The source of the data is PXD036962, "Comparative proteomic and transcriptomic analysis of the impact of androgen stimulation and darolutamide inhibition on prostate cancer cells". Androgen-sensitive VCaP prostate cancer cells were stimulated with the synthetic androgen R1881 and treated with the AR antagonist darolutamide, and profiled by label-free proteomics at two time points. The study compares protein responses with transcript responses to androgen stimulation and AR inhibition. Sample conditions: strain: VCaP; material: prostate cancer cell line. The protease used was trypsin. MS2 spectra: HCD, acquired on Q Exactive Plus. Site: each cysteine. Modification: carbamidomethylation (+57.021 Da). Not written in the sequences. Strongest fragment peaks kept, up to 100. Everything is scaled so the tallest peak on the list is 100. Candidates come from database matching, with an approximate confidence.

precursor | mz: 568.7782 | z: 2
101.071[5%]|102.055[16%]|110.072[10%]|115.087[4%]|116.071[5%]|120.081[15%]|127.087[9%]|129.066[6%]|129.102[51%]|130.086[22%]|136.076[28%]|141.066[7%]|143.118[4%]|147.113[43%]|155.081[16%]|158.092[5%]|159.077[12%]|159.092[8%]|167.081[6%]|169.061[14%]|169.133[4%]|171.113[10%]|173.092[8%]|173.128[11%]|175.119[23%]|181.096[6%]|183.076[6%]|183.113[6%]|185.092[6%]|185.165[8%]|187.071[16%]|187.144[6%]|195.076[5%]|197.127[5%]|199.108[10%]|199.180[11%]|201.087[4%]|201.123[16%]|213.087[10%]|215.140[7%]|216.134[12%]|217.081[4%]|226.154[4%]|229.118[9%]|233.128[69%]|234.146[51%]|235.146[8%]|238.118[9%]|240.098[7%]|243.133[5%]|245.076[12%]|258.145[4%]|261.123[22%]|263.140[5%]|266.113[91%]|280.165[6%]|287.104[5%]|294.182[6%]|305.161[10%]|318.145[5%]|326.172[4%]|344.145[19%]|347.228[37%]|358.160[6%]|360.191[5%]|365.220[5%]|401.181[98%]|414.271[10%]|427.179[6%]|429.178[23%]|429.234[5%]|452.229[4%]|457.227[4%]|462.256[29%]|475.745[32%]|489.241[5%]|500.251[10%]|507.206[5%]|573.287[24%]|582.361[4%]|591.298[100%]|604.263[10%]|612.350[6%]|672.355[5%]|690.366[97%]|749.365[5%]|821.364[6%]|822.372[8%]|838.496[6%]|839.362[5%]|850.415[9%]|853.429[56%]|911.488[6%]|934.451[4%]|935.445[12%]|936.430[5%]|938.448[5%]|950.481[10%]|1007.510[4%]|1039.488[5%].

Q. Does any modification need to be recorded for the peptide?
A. No reportable modification.

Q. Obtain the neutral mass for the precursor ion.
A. Result 1135.542 Da; calc: (m/z − 1.00728) × 2.

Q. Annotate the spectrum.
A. 147.11 y1, 234.15 y2, 347.23 y3, 462.26 y4, 591.30 y5, 690.37 y6, 853.43 y7, 950.48 y8, 475.75 y8++, 1007.51 y9, 187.07 b2, 129.10 y1-H2O, 130.09 y1-NH3, 216.13 y2-H2O, 573.29 y5-H2O, 672.36 y6-H2O, 169.06 b2-H2O, 266.11 b3-H2O, 429.18 b4-H2O, 102.06 a1, 159.08 a2, 127.09 GP-CO internal, 155.08 GP internal, 173.13 LS-CO internal, 183.11 LS-H2O internal, 201.12 LS internal, 217.08 ED-CO internal, 229.12 VE internal, 233.13 PY-CO internal, 235.15 YV-CO internal, 245.08 ED internal, 261.12 PY internal, 263.14 YV internal, 318.15 GPY internal, 344.15 VED internal, 358.16 EDL internal, 360.19 PYV internal, 457.23 VEDL internal, 507.21 YVED internal, 604.26 PYVED internal, 136.08 Y immonium

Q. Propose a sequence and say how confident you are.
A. EGPYVEDLSK
Assignment confidence: 0.99
Also possible: -

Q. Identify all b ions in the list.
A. b2.